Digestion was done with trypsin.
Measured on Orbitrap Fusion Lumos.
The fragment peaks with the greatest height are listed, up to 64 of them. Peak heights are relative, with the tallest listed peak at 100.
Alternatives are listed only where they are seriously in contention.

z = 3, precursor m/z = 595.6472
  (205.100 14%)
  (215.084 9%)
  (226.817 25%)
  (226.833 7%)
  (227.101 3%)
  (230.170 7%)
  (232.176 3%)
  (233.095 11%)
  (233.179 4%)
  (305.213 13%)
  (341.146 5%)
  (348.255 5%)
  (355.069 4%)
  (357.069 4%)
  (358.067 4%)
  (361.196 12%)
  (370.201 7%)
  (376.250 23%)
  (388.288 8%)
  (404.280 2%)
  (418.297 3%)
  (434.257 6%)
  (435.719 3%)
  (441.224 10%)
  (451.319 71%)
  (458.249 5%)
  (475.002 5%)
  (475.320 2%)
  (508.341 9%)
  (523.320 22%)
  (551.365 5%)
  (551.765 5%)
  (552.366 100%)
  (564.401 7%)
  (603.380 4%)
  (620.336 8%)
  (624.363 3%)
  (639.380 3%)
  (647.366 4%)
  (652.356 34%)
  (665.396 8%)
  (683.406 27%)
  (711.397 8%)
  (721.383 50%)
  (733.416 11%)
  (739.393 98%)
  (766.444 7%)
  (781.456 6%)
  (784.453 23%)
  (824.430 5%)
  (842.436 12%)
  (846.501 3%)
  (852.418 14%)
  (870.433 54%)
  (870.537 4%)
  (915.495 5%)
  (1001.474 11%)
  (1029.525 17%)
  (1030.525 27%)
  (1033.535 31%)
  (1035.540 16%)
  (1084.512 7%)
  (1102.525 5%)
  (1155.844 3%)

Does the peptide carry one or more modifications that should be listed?
Yes. To report: a TMTpro tag on the N-terminus and a TMTpro tag on K10.

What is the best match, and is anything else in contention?
[TMTpro]-AFESMMTMTK[TMTpro] (prob. 0.99)

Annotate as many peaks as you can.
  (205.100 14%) [int MT-28]
  (215.084 9%) [int MT-18]
  (226.817 25%) [unknown]
  (226.833 7%) [unknown]
  (227.101 3%) [unknown]
  (230.170 7%) [unknown]
  (232.176 3%) [unknown]
  (233.095 11%) [int MT]
  (233.179 4%) [unknown]
  (305.213 13%) [tag ion]
  (341.146 5%) [unknown]
  (348.255 5%) [a1]
  (355.069 4%) [unknown]
  (357.069 4%) [unknown]
  (358.067 4%) [unknown]
  (361.196 12%) [unknown]
  (370.201 7%) [unknown]
  (376.250 23%) [b1]
  (388.288 8%) [unknown]
  (404.280 2%) [unknown]
  (418.297 3%) [unknown]
  (434.257 6%) [unknown]
  (435.719 3%) [unknown]
  (441.224 10%) [unknown]
  (451.319 71%) [y1]
  (458.249 5%) [y5^2]
  (475.002 5%) [unknown]
  (475.320 2%) [unknown]
  (508.341 9%) [unknown]
  (523.320 22%) [b2]
  (551.365 5%) [unknown]
  (551.765 5%) [unknown]
  (552.366 100%) [y2]
  (564.401 7%) [unknown]
  (603.380 4%) [unknown]
  (620.336 8%) [unknown]
  (624.363 3%) [a3]
  (639.380 3%) [unknown]
  (647.366 4%) [unknown]
  (652.356 34%) [b3]
  (665.396 8%) [y3-18]
  (683.406 27%) [y3]
  (711.397 8%) [a4]
  (721.383 50%) [b4-18]
  (733.416 11%) [unknown]
  (739.393 98%) [b4]
  (766.444 7%) [y4-18]
  (781.456 6%) [unknown]
  (784.453 23%) [y4]
  (824.430 5%) [unknown]
  (842.436 12%) [a5]
  (846.501 3%) [unknown]
  (852.418 14%) [b5-18]
  (870.433 54%) [b5]
  (870.537 4%) [unknown]
  (915.495 5%) [y5]
  (1001.474 11%) [b6]
  (1029.525 17%) [unknown]
  (1030.525 27%) [unknown]
  (1033.535 31%) [unknown]
  (1035.540 16%) [unknown]
  (1084.512 7%) [b7-18]
  (1102.525 5%) [b7]
  (1155.844 3%) [unknown]